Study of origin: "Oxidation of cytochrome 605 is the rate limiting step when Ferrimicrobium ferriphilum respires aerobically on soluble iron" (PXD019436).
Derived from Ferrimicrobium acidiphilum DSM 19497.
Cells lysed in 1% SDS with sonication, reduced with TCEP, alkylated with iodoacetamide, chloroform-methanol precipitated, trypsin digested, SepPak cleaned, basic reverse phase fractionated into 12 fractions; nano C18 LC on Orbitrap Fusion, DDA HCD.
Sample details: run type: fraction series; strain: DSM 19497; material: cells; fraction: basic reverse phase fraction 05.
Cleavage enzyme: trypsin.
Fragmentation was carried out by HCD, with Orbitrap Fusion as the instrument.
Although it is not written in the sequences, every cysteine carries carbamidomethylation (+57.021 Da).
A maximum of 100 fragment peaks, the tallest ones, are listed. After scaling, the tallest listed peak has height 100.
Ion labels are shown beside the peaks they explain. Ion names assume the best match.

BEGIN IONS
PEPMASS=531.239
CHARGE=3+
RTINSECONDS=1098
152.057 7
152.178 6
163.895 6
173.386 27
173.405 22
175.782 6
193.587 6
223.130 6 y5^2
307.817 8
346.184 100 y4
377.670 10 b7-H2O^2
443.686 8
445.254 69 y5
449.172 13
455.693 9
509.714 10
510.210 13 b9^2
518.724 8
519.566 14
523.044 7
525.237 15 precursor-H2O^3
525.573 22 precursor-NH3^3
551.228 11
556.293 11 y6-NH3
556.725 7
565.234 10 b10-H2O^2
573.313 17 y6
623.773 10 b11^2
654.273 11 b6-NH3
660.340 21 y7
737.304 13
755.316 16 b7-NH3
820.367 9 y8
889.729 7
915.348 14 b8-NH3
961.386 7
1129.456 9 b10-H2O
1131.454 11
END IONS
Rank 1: QNSHFGTCSQVGGGR
Estimated confidence: 90%
Molecular formula: C63H98N24O23S | Monoisotopic mass: 1590.6957 Da | Cleavages seen: 5 of 14 | Protein: Putative transcriptional regulator YvhJ (yvhJ, A0A0D8FXJ1) | Residues: 91-105 | Observed mass: 1590.695 Da